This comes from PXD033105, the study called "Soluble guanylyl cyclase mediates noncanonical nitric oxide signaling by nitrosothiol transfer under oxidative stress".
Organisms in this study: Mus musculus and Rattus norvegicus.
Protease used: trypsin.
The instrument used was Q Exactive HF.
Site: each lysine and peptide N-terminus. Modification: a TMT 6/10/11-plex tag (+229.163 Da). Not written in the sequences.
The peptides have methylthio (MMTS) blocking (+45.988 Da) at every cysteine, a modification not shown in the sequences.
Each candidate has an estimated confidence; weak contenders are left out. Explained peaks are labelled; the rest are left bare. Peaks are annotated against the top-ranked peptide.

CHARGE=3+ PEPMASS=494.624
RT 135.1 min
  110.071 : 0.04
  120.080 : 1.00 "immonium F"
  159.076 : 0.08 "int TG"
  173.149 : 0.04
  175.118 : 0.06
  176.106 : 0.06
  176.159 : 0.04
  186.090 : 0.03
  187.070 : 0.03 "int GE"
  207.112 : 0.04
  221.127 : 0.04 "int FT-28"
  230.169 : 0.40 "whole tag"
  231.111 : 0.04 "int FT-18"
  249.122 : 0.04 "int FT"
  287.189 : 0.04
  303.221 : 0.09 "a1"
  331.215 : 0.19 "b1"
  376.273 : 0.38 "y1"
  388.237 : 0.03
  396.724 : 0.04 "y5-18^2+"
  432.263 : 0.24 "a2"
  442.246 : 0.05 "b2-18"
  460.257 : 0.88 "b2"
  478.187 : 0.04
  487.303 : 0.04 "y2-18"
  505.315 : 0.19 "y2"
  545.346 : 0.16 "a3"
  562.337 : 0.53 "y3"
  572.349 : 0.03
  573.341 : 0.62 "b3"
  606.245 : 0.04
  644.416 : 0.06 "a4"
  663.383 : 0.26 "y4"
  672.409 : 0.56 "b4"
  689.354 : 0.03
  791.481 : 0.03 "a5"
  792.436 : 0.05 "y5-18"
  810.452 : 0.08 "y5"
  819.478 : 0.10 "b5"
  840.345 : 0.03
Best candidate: TEIVFTGEK [99%]
Modified residues: only the fixed ones | Formula: C62[13C]8H114N12[15N]2O20 | Intensity explained: 92% | Bond coverage: 8 of 8 | Order taken from the database: none